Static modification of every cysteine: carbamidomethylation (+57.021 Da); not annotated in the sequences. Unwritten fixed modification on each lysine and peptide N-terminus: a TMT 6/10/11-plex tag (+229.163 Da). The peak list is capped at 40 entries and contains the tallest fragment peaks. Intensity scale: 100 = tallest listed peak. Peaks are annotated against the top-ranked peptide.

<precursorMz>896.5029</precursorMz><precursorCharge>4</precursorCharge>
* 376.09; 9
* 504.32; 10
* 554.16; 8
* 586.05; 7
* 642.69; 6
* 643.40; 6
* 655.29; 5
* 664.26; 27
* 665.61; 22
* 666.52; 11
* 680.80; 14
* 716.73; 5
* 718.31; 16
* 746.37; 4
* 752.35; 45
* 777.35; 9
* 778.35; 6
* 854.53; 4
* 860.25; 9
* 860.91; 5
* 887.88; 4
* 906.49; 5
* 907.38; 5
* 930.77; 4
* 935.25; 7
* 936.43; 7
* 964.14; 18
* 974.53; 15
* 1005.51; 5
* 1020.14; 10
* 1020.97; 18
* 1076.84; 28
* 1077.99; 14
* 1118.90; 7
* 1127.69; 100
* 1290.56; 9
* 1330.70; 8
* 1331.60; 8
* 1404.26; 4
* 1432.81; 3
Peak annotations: none
Leading candidate: no reliable match

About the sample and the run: This sample is of Saccharomyces cerevisiae origin. Recorded for this sample: run type: fraction series; method: TMT 2-plex, multinotch SPS-MS3, Orbitrap Fusion; fraction: super-fraction 9. Fragment tolerance: 0.5 m/z.